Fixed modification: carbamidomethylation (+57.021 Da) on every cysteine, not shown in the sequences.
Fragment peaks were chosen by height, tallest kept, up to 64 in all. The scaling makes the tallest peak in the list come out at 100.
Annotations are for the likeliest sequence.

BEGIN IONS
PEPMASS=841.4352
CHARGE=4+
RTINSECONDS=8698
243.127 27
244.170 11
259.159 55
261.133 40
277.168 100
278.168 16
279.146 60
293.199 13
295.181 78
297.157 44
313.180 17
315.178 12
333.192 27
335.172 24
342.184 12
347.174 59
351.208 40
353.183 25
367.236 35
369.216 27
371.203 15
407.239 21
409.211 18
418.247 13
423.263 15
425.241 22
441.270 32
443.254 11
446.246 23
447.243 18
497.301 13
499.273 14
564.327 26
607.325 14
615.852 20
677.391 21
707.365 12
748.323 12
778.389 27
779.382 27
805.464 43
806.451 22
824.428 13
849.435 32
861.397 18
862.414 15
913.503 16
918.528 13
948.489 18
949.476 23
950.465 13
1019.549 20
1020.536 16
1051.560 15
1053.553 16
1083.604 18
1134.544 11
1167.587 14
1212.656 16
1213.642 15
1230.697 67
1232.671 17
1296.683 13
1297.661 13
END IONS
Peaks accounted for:
y4 564.327
y5 +I 677.391
y6 +Q 805.464
y7 +L 918.528
y10 +PNT 1230.697
y10^2+ 615.852
b7 748.323
b8 +I 861.397
y10-H2O 1212.656
y10-NH3 1213.642
y10-NH3^2+ 607.325
a3 244.170
Leading candidate: AISCMGQIICNLGDNLGSDLPNTLQIFLER
Confidence in the match: 60%
Neutral mass: 3361.712 Da

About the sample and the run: organism=Homo sapiens. Cleavage enzyme: trypsin. Fragmentation was carried out by HCD, with Q Exactive as the instrument.